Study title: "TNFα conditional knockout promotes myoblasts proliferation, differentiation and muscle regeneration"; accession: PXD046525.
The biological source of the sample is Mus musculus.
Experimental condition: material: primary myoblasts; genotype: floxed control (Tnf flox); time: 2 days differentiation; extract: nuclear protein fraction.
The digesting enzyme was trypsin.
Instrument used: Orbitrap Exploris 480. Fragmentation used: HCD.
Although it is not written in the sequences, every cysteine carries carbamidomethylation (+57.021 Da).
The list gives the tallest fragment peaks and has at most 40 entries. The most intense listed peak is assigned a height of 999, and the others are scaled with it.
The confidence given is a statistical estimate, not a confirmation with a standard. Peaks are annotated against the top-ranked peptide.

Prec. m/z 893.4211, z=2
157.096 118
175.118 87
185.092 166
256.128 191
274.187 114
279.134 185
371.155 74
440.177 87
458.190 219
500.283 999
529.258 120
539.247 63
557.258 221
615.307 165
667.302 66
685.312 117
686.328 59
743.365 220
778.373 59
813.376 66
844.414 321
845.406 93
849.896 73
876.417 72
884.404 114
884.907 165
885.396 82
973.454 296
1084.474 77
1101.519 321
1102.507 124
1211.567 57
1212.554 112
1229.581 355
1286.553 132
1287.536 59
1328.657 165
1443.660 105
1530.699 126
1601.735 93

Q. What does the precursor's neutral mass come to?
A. Neutral mass: 1784.828 Da; formula: (m/z − 1.00728) × 2.

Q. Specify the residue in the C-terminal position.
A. Arginine, written R.

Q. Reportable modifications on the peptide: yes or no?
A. No modifications to list.

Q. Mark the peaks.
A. 157.10 a2; 175.12 y1; 185.09 b2; 256.13 b3; 274.19 y2; 371.16 internal PASD; 440.18 b5-H2O; 458.19 b5; 500.28 y4; 529.26 a6; 539.25 b6-H2O; 557.26 b6; 615.31 y5; 667.30 b7-H2O; 685.31 b7; 743.37 y7; 813.38 b8; 844.41 y8; 849.90 y16 2+; 884.40 parent-H2O 2+; 884.91 parent-NH3 2+; 973.45 y9; 1084.47 y10-NH3; 1101.52 y10; 1211.57 y11-H2O; 1212.55 y11-NH3; 1229.58 y11; 1286.55 b13; 1328.66 y12; 1443.66 y13; 1530.70 y14; 1601.74 y15

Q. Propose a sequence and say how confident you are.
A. {"SPASDVQQETGADPEVR": "99%"}

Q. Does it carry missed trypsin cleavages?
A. Zero missed sites.

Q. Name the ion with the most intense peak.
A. The ion observed at m/z 500.283 is y4. It represents the last 4 residues (PEVR), charge 1+.